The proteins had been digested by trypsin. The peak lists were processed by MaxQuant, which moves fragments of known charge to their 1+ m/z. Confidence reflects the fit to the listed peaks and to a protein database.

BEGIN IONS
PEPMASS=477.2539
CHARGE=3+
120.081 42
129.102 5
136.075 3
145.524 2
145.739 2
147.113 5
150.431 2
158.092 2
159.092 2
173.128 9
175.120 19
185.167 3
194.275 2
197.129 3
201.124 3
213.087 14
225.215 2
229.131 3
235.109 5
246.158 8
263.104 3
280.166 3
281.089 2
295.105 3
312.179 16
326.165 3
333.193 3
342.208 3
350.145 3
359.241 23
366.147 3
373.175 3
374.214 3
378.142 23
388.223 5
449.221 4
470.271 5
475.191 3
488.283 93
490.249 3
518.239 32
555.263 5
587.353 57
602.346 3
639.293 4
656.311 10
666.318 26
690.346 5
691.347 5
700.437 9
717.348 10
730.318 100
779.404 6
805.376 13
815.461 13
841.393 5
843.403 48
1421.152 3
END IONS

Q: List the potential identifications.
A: M[Oxidation]RDVPDLVEIAR, probability 99%

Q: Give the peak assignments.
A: 175.120 -> y1 +R, 246.158 -> y2 +A, 359.241 -> y3 +I, 488.283 -> y4 +E, 587.353 -> y5 +V, 700.437 -> y6 +L, 815.461 -> y7 +D, 518.239 -> b4, 730.318 -> b6 +PD, 843.403 -> b7 +L, 158.092 -> y1-NH3, 229.131 -> y2-NH3, 470.271 -> y4-H2O, 666.318 -> b6-CH4SO, 779.404 -> b7-CH4SO, 197.129 -> internal VP, 213.087 -> internal PD

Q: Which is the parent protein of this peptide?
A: Mitochondrial GTPase 1 (LOC113504956, A0A7E5WSJ6, Trichoplusia ni), residues 289 to 300.

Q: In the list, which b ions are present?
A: b4, b6 and b7.